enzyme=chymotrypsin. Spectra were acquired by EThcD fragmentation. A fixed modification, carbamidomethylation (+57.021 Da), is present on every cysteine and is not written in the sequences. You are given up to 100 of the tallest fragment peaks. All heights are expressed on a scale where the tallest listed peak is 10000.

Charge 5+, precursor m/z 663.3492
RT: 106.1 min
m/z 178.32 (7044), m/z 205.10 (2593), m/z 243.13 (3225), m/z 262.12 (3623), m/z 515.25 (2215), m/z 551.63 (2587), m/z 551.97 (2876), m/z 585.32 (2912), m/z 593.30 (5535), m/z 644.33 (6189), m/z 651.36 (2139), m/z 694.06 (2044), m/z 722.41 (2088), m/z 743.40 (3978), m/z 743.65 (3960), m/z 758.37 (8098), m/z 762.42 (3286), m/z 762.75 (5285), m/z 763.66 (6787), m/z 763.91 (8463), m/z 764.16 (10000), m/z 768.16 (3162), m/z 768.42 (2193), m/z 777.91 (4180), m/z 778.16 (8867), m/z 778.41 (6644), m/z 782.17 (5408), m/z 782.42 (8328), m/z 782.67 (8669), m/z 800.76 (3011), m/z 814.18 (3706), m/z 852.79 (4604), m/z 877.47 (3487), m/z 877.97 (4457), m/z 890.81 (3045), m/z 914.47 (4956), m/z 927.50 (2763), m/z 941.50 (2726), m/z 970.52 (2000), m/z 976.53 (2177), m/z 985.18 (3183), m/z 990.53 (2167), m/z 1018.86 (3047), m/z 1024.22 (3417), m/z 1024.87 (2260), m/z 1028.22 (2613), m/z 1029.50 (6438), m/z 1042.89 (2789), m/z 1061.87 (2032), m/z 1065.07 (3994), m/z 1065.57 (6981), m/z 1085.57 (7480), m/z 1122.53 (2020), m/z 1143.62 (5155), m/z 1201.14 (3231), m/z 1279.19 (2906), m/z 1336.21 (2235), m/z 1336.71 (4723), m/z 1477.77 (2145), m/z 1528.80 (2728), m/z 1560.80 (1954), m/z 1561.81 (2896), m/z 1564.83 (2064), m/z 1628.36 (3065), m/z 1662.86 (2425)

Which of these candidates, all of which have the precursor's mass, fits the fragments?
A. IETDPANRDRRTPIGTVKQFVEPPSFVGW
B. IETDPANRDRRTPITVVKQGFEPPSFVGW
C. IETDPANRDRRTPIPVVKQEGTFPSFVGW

Final answer: B, IETDPANRDRRTPITVVKQGFEPPSFVGW. Totals of matched b, y, c and z ions: 21 for A, 27 for B and 22 for C.

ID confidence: 0.99
Interpreted peaks: 205.10 = y1, 262.12 = y2, 1122.53 = y10, 990.53 = y26+++, 1560.80 = z14, 1065.07 = z19++, 762.42 = z20+++, 800.76 = z21+++, 852.79 = z22+++, 890.81 = z23+++, 985.18 = z26+++, 1018.86 = z27+++, 1061.87 = z28+++, 243.13 = b2, 644.33 = c6, 758.37 = c7, 914.47 = c8, 1029.50 = c9, 515.25 = c9++, 593.30 = c10++, 551.63 = c14+++, 877.47 = c15++, 585.32 = c15+++, 976.53 = c17++, 651.36 = c17+++, 694.06 = c18+++, 941.50 = c25+++, 1561.81 = z14+H, 1662.86 = z15+H, 551.97 = c14+++ iso1, 762.75 = z20+++ iso1, 877.97 = c15++ iso1, 1065.57 = z19++ iso1